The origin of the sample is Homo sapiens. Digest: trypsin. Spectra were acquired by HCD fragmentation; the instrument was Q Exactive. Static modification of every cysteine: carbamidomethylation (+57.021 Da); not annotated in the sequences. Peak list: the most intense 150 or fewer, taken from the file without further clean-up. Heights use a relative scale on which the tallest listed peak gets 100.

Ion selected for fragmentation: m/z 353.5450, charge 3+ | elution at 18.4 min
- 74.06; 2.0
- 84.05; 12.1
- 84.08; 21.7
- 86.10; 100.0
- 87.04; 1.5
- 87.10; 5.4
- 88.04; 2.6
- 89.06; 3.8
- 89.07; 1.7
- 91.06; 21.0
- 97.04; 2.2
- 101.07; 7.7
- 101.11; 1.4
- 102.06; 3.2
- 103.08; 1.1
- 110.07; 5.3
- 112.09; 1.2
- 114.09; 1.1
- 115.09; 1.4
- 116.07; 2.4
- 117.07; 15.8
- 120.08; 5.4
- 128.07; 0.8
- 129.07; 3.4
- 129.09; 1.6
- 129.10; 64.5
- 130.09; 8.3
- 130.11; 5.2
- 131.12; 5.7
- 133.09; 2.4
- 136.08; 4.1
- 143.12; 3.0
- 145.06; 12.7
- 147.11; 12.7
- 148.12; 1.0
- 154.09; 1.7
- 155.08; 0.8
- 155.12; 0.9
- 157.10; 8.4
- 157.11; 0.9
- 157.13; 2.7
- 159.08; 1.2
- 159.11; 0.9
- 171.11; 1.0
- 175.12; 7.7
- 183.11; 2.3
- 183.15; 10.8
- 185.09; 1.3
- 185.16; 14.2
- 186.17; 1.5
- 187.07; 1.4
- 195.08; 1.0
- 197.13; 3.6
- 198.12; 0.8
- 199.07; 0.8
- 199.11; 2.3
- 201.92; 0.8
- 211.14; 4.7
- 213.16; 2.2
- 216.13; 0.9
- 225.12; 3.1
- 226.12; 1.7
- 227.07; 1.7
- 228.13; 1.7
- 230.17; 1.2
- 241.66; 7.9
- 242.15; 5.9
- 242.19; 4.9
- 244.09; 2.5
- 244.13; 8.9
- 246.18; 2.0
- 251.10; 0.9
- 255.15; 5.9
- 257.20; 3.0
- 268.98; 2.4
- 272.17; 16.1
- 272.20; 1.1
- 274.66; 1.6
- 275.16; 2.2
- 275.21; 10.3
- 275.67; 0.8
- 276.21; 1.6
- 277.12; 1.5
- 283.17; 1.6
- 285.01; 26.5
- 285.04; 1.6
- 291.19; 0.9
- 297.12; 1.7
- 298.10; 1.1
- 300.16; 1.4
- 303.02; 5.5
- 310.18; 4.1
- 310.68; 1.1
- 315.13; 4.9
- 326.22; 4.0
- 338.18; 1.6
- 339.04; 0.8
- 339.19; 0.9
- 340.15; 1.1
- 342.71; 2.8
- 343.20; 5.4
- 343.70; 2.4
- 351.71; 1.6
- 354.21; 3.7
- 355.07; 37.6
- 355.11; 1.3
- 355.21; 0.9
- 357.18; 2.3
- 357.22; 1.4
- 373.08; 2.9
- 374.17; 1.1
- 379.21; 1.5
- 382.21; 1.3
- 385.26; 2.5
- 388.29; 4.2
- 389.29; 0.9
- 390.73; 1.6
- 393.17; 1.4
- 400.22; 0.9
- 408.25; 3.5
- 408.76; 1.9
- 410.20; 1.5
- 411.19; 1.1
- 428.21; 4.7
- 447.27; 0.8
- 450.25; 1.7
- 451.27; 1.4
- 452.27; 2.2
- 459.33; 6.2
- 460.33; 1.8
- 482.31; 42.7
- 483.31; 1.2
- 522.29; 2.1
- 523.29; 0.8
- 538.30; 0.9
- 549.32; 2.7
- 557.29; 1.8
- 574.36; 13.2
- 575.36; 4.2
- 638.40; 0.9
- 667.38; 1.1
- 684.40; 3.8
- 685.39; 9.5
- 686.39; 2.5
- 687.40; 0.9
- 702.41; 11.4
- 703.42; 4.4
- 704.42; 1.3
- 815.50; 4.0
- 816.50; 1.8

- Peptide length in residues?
  10 amino acid residues.

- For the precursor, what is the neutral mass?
  M = (m/z − 1.00728) × 3 = 1057.613 Da.

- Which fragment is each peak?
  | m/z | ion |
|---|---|
| 147.11 | y1 +K |
| 74.06 | y1^2+ |
| 275.21 | y2 +K |
| 388.29 | y3 +L |
| 459.33 | y4 +A |
| 230.17 | y4^2+ |
| 574.36 | y5 +D |
| 702.41 | y6 +Q |
| 351.71 | y6^2+ |
| 815.50 | y7 +I |
| 408.25 | y7^2+ |
| 145.06 | b2 +SG |
| 244.13 | b3 +V |
| 357.22 | b4 +I |
| 129.10 | y1-18 |
| 130.09 | y1-17 |
| 257.20 | y2-18 |
| 684.40 | y6-18 |
| 685.39 | y6-17 |
| 342.71 | y6-18^2+ |
| 343.20 | y6-17^2+ |
| 226.12 | b3-18 |
| 117.07 | a2 |
| 216.13 | a3 |
| 300.16 | int DAL |
| 315.13 | int QDA |
| 357.18 | int IQD |
| 428.21 | int IQDA |
| 84.05 | Imm-Q-17 |
| 84.08 | Imm-K-17 |
| 86.10 | Imm-L/I |
| 88.04 | Imm-D |
| 101.07 | Imm-Q |
| 101.11 | Imm-K |
| 87.10 | Imm-L/I isotope |
| 130.11 | y1-18 isotope |
| 148.12 | y1 isotope |
| 276.21 | y2 isotope |
| 343.70 | y6-17^2+ isotope |
| 389.29 | y3 isotope |
| 408.76 | y7^2+ isotope |
| 460.33 | y4 isotope |
| 575.36 | y5 isotope |
| 686.39 | y6-17 isotope |
| 687.40 | y6-17 2nd isotope |
| 703.42 | y6 isotope |
| 704.42 | y6 2nd isotope |
| 816.50 | y7 isotope |

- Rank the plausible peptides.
  SGVIQDALKK
How sure: very high